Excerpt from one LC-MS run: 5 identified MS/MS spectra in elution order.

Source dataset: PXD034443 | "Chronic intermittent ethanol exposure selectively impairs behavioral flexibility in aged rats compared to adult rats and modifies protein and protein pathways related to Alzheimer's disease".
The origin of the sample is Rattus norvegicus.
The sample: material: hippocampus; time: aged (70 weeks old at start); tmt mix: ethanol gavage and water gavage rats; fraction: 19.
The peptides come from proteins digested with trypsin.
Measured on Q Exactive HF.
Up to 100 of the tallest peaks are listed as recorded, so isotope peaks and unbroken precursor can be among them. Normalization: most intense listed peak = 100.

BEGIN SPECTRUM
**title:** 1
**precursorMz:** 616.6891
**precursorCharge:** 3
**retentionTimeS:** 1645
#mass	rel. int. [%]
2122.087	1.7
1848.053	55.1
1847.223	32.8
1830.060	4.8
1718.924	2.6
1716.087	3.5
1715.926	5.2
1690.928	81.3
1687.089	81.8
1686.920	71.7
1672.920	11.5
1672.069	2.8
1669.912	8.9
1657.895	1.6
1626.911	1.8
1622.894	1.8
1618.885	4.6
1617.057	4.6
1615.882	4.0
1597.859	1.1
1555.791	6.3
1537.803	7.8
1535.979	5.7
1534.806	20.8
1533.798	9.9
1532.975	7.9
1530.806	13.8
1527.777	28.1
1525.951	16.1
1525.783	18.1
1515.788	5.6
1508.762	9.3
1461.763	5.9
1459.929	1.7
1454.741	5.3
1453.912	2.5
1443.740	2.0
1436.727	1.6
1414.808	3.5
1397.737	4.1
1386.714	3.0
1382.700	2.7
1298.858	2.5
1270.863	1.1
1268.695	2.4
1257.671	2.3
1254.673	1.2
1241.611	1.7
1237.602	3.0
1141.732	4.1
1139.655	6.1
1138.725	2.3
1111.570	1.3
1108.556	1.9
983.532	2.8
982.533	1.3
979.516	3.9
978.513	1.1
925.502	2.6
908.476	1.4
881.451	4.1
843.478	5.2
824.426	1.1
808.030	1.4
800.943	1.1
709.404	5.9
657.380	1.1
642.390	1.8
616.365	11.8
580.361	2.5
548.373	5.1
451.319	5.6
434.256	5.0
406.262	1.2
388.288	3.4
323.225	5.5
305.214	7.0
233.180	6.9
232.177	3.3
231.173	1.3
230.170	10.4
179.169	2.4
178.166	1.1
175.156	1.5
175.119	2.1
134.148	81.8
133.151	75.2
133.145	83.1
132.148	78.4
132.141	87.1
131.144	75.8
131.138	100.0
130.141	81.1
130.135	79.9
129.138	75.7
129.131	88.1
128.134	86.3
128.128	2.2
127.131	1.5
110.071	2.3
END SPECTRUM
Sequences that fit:
- (+304.21)-ETK(+304.21)GDEEK(+304.21) - 0.90
Peak labels: tag reporter = 127.131, tag reporter = 128.128, tag reporter = 128.134, tag reporter = 129.131, tag reporter = 129.138, tag reporter = 130.135, tag reporter = 130.141, tag reporter = 131.138, tag reporter = 131.144, tag reporter = 132.141, tag reporter = 132.148, tag reporter = 133.145, tag reporter = 133.151, tag reporter = 134.148, intact tag = 305.214, a1 = 406.262, b1 = 434.256, y1 = 451.319, y2 = 580.361, y6^2 = 657.380, y3 = 709.404, y4 = 824.426, y5 = 881.451, b5 = 1139.655, b6 = 1268.695, b7 = 1397.737, y7 = 1414.808, precursor = 1848.053

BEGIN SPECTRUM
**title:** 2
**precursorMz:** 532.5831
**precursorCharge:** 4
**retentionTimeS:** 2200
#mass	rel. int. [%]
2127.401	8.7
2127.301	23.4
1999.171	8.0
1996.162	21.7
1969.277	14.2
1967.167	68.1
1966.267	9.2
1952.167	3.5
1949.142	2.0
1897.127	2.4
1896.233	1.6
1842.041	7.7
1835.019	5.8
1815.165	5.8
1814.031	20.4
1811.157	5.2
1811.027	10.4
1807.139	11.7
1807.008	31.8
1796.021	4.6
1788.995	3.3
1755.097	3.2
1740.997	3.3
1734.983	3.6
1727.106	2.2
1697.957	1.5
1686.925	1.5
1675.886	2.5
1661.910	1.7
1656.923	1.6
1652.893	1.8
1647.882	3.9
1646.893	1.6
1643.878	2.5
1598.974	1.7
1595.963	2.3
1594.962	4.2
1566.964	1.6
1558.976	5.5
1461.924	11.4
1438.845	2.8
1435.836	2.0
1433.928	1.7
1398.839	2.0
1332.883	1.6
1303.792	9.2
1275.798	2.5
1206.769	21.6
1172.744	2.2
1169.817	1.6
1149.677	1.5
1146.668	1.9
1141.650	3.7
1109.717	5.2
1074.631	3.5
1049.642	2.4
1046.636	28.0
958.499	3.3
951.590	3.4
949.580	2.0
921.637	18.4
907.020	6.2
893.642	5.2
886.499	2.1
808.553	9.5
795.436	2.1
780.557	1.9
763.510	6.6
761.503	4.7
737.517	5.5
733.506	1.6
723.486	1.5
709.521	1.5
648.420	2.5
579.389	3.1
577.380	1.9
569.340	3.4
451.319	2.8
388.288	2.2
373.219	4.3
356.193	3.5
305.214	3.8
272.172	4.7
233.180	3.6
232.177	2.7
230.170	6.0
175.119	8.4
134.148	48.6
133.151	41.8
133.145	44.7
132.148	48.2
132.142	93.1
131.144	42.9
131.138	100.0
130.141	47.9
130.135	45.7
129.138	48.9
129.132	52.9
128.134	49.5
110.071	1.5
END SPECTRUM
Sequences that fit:
- (+304.21)-K(+304.21)K(+304.21)YEPPVPTR - 0.90
Peak labels: tag reporter = 128.134, tag reporter = 129.132, tag reporter = 129.138, tag reporter = 130.135, tag reporter = 130.141, tag reporter = 131.138, tag reporter = 131.144, tag reporter = 132.142, tag reporter = 132.148, tag reporter = 133.145, tag reporter = 133.151, tag reporter = 134.148, y1 = 175.119, intact tag = 305.214, y3-NH3 = 356.193, y3 = 373.219, y5 = 569.340, a1 = 709.521, b1 = 737.517, y7 = 795.436, y8 = 958.499, b2 = 1169.817, b3 = 1332.883, a4 = 1433.928, b4 = 1461.924, b5 = 1558.976, a7 = 1727.106, b7 = 1755.097, precursor = 2127.301

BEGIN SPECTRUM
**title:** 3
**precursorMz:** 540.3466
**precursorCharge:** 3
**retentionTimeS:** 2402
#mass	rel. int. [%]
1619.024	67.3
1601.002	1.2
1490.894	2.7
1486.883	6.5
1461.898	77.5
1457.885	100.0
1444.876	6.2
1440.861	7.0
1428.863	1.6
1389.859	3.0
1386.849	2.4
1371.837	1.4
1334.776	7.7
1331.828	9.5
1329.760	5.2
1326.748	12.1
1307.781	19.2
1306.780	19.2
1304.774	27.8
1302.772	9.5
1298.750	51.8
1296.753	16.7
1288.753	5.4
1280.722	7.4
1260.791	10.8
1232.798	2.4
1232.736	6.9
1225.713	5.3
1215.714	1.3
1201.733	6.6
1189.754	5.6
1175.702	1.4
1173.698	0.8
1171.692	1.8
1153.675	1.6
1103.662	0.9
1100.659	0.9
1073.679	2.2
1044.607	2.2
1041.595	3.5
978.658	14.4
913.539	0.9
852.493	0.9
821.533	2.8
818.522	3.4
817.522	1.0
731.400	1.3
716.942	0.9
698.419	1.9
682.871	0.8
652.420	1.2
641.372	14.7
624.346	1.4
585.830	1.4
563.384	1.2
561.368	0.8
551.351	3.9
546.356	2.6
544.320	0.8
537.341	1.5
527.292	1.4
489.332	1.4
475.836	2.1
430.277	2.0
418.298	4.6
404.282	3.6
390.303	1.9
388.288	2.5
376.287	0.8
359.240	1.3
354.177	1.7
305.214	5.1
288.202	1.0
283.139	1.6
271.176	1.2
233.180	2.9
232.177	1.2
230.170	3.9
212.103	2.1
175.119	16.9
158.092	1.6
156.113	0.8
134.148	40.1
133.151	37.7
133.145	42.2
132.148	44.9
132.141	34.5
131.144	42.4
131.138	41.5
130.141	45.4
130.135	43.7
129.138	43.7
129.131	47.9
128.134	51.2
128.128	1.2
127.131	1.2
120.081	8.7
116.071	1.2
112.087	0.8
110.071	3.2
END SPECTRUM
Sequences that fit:
- (+304.21)-LQK(+304.21)PNAAIR - 0.99
Peak labels: imm. R-NH3 = 112.087, tag reporter = 127.131, tag reporter = 128.128, tag reporter = 128.134, tag reporter = 129.131, tag reporter = 129.138, tag reporter = 130.135, tag reporter = 130.141, tag reporter = 131.138, tag reporter = 131.144, tag reporter = 132.141, tag reporter = 132.148, tag reporter = 133.145, tag reporter = 133.151, tag reporter = 134.148, y1-NH3 = 158.092, y1 = 175.119, y2-NH3 = 271.176, y2 = 288.202, intact tag = 305.214, y3 = 359.240, a1 = 390.303, b1 = 418.298, y4 = 430.277, y5-NH3 = 527.292, y7^2 = 537.341, y5 = 544.320, b2 = 546.356, y6-NH3 = 624.346, y6 = 641.372, b3 = 978.658, y7 = 1073.679, b5 = 1189.754, y8 = 1201.733, a6 = 1232.798, b6 = 1260.791, b7 = 1331.828, precursor = 1619.024

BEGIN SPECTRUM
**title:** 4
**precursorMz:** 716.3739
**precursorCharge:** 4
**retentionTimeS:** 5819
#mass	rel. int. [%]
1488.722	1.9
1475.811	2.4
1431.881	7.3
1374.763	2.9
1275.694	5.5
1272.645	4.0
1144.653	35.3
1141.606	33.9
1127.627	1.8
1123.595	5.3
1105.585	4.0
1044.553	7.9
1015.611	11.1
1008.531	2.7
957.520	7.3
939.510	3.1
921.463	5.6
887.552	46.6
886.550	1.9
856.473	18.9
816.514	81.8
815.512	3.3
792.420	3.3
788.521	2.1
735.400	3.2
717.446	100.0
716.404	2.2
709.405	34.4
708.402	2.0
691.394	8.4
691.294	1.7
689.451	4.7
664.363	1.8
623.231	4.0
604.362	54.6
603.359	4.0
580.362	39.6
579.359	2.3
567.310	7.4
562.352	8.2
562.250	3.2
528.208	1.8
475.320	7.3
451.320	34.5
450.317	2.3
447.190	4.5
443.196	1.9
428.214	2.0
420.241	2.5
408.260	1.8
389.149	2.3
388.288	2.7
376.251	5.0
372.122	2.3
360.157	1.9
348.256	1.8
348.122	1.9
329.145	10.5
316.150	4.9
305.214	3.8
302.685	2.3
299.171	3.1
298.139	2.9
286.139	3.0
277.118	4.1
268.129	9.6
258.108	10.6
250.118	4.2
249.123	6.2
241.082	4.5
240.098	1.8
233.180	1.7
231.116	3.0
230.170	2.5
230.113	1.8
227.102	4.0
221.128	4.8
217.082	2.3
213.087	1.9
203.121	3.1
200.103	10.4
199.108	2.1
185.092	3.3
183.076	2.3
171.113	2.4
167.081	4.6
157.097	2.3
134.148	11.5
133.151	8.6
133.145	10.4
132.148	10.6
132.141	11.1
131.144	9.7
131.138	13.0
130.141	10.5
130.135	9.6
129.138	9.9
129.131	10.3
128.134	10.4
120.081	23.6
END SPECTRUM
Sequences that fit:
- (+304.21)-AVEIVAQEMVTDMPSTFEEK(+304.21) - 0.99
Peak labels: imm. F = 120.081, tag reporter = 128.134, tag reporter = 129.131, tag reporter = 129.138, tag reporter = 130.135, tag reporter = 130.141, tag reporter = 131.138, tag reporter = 131.144, tag reporter = 132.141, tag reporter = 132.148, tag reporter = 133.145, tag reporter = 133.151, tag reporter = 134.148, internal-PS-CO = 157.097, internal-PS-H2O = 167.081, internal-VA = 171.113, internal-PS = 185.092, internal-AQ = 200.103, internal-MV-CO = 203.121, internal-TD = 217.082, internal-TF-CO = 221.128, internal-QE-CO = 230.113, internal-MV = 231.116, internal-QE-H2O = 240.098, internal-TF = 249.123, internal-QE = 258.108, internal-PST-H2O = 268.129, internal-FE = 277.118, internal-PST = 286.139, internal-VTD-H2O = 298.139, internal-VAQ = 299.171, intact tag = 305.214, internal-VTD = 316.150, internal-AQE = 329.145, internal-TDM = 348.122, a1 = 348.256, internal-EMV = 360.157, b1 = 376.251, internal-QEM = 389.149, internal-VAQE = 428.214, internal-MVTD = 447.190, y1 = 451.320, b2 = 475.320, internal-PSTFE = 562.250, y2-H2O = 562.352, y2 = 580.362, b3 = 604.362, internal-PSTFEE = 691.294, y3-H2O = 691.394, y3 = 709.405, a5 = 788.521, b5 = 816.514, y4 = 856.473, b6 = 887.552, y5-H2O = 939.510, y5 = 957.520, b7 = 1015.611, y6 = 1044.553, y7-H2O = 1123.595, b8-NH3 = 1127.627, y7 = 1141.606, b8 = 1144.653, y8 = 1272.645, b9 = 1275.694, b10 = 1374.763, b11 = 1475.811, y10 = 1488.722

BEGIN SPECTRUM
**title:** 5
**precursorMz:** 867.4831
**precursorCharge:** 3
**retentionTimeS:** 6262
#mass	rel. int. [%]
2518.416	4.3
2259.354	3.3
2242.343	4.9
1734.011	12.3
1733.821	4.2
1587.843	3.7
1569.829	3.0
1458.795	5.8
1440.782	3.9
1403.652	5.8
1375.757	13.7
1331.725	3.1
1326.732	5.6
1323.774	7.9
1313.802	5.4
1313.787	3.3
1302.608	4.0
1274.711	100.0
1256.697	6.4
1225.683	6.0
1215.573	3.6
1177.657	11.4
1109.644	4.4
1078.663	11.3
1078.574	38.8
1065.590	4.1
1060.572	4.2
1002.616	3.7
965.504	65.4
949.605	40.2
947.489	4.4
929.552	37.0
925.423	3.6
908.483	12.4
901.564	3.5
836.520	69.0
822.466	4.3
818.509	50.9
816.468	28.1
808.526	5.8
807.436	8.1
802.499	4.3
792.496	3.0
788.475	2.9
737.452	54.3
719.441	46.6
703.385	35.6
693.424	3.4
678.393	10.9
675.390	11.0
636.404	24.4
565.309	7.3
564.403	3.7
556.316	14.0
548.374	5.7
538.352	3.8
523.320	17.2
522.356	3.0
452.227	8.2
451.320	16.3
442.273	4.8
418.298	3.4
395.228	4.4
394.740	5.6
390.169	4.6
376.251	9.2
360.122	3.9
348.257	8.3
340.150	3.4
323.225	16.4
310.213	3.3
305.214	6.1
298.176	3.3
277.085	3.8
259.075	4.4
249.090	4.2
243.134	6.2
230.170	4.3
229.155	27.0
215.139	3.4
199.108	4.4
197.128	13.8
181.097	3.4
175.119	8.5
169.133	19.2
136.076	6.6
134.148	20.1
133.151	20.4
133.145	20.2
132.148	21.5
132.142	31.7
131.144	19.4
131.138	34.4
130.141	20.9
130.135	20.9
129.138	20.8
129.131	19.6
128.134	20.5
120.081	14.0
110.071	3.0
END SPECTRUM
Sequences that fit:
- (+304.21)-AFITVLEM(+15.99)TPVLGTEIINYR - 0.99
Peak labels: imm. F = 120.081, tag reporter = 128.134, tag reporter = 129.131, tag reporter = 129.138, tag reporter = 130.135, tag reporter = 130.141, tag reporter = 131.138, tag reporter = 131.144, tag reporter = 132.142, tag reporter = 132.148, tag reporter = 133.145, tag reporter = 133.151, tag reporter = 134.148, imm. Y = 136.076, internal-PV-CO = 169.133, y1 = 175.119, internal-TP-H2O = 181.097, internal-PV = 197.128, internal-TP = 199.108, internal-IT = 215.139, internal-LE = 243.134, internal-M(+15.99)T = 249.090, internal-EM(+15.99)-H2O = 259.075, internal-EM(+15.99) = 277.085, internal-TPV = 298.176, intact tag = 305.214, internal-PVL = 310.213, a1 = 348.257, b1 = 376.251, internal-LEM(+15.99) = 390.169, y3 = 452.227, b2 = 523.320, y4 = 565.309, b3 = 636.404, y5 = 678.393, b4-H2O = 719.441, b4 = 737.452, y6 = 807.436, a5 = 808.526, b5-H2O = 818.509, b5 = 836.520, y7 = 908.483, y8-H2O = 947.489, b6 = 949.605, y8 = 965.504, y9-H2O = 1060.572, y10 = 1177.657, b8 = 1225.683, y11-H2O = 1256.697, y11 = 1274.711, b9 = 1326.732, y12 = 1375.757, y13-CH4SO = 1458.795, y14-CH4SO = 1587.843